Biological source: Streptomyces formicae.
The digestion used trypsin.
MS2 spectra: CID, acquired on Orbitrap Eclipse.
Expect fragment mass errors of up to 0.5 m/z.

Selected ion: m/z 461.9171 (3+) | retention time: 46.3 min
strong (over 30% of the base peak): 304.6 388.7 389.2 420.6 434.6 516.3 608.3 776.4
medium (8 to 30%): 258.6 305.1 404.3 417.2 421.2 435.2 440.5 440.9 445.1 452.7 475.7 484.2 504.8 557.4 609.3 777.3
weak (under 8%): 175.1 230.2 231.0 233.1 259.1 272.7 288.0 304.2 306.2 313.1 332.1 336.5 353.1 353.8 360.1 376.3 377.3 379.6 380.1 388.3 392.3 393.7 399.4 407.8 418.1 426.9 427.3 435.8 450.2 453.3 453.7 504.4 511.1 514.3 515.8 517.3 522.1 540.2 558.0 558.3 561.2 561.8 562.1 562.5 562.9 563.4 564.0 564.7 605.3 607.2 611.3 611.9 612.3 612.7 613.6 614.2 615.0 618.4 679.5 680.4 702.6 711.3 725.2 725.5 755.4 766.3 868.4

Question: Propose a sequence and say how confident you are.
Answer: [TMTpro]-VGM[Oxidation]PYVNQR
Confidence in the match: almost certain

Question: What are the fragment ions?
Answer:
y(6)^2 388.7
b(3) 608.3
b(3)^2 304.6
y(4) 516.3
y(6) 776.4
b(5)^2 434.6
y(3) 417.2
y(6) 13C 777.3
b(6)^2 484.2
b(3) 13C 609.3
b(1) 404.3
y(4)^2 258.6
y(4) 13C 517.3
y(3) 13C 418.1
a(1) 376.3
y(5) 679.5
y(1) 175.1
b(5) 868.4
b(8)^2 605.3
y(5) 13C 680.4

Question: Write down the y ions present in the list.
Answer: y1, y3, y4, y5 and y6.

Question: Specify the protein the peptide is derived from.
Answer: Small ribosomal subunit protein uS2 (rpsB, A0A291QG86), residues 87 to 95.

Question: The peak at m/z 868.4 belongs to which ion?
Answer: You are looking at b(5) at m/z 868.4, which corresponds to the first 5 residues (VGMPY), charge 1+.

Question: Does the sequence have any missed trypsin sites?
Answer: There are none.